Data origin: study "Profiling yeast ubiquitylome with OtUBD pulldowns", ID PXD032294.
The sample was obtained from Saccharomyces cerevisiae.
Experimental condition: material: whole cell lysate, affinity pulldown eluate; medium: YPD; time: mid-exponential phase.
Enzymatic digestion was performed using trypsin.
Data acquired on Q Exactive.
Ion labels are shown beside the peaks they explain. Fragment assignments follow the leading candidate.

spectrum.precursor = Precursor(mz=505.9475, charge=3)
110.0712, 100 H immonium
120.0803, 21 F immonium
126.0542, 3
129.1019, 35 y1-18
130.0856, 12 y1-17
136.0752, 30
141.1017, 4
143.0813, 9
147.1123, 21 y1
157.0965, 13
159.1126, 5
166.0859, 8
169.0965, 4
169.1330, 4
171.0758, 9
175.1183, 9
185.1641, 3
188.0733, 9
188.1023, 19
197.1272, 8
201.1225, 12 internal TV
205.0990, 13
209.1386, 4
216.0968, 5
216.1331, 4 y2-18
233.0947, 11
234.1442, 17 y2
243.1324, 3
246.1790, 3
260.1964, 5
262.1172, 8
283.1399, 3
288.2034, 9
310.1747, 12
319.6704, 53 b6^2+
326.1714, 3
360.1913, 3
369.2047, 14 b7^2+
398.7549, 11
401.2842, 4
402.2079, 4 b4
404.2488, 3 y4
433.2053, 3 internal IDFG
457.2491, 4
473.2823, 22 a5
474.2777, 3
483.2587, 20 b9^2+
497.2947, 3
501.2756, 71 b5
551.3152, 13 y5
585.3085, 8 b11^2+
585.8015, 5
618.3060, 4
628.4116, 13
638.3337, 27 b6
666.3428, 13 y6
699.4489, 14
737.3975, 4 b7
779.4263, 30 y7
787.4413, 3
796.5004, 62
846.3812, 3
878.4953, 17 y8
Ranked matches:
* RGSTVHVIDFGLSK	99%
PTMs: none
Precursor error: +0.1 ppm
Precursor neutral mass: 1514.821 Da
Order not fixed by the main ion series: R1-T4
Likely co-fragmented peptide: NTPANILLR (2+, m/z 506.30): y1 175.1183, b2 216.0968, y2 288.2034, y3 401.2842, y5 628.4116, y6 699.4489, y7 796.5004